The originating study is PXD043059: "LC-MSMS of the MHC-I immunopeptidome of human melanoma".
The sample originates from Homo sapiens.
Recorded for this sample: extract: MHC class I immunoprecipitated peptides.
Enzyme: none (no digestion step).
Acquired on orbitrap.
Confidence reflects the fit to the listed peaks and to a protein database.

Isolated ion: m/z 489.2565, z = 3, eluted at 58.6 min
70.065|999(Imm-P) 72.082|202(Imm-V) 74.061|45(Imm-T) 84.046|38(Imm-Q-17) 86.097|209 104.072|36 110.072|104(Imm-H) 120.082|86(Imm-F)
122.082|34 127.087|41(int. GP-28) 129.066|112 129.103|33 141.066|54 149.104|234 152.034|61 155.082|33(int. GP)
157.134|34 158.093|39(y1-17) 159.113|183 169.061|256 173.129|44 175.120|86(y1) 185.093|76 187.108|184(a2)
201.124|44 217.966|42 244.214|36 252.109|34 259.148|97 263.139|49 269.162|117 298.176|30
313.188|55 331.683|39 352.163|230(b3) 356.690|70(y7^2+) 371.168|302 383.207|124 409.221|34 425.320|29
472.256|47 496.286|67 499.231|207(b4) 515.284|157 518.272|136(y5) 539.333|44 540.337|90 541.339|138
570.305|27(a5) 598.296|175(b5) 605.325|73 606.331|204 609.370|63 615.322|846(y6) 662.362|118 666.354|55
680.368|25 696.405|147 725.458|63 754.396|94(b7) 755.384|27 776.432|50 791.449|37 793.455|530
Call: DVHFVVGPPGGTQR, 99%
Modified residues: none | Precursor error: +0.2 ppm | Backbone bonds with an ion: 7 of 13 | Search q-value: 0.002 | Protein: BTB/POZ domain-containing protein 3 (BTBD3, Q9Y2F9) | Species: Homo sapiens